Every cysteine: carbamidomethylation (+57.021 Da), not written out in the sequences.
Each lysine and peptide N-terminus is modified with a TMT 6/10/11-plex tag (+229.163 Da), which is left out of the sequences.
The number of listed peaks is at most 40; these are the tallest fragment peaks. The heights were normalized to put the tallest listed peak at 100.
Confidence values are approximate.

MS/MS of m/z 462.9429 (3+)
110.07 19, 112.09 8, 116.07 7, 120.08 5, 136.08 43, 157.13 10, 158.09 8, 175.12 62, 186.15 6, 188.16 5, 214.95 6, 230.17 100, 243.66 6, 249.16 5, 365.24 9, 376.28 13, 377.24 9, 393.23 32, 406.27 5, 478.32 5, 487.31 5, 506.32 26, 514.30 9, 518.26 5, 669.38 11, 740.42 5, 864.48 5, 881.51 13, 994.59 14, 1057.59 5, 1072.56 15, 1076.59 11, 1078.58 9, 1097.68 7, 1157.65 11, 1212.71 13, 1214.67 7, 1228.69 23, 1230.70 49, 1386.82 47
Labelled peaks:
175.12,y1 +R
881.51,y5
994.59,y6 +I
393.23,b1 +Y
506.32,b2 +I
669.38,b3 +Y
740.42,b4 +A
1097.68,b5 +K
1212.71,b6 +D
158.09,y1-NH3
864.48,y5-NH3
365.24,a1
478.32,a2
1386.82,precursor
112.09,Imm-R-NH3
136.08,Imm-Y
230.17,tag ion
Peptide: YIYAKDR (almost certain, 99%)
Mods: only the fixed ones
Elemental formula: C59[13C]8H105N13[15N]2O16
Monoisotopic mass: 1385.8073 Da
Bond coverage: 6 of 6
Observed mass: 1385.807 Da
Order taken from the database: none

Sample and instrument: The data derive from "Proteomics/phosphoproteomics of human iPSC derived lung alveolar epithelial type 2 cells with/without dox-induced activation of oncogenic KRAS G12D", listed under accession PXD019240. The material is from Homo sapiens. The sample: strain: iPSC line with NKX2-1 GFP and SFTPC tdTomato reporters; material: iPSC-derived alveolar epithelial type 2 cells; genotype: doxycycline-inducible KRAS G12D in AAVS1; extract: whole proteome; tmt mix: doxycycline vs vehicle. Proteins were subjected to digestion with trypsin. Acquired on Q Exactive HF-X. Processing: isotope clusters collapsed and converted to charge 1; other peaks left as measured.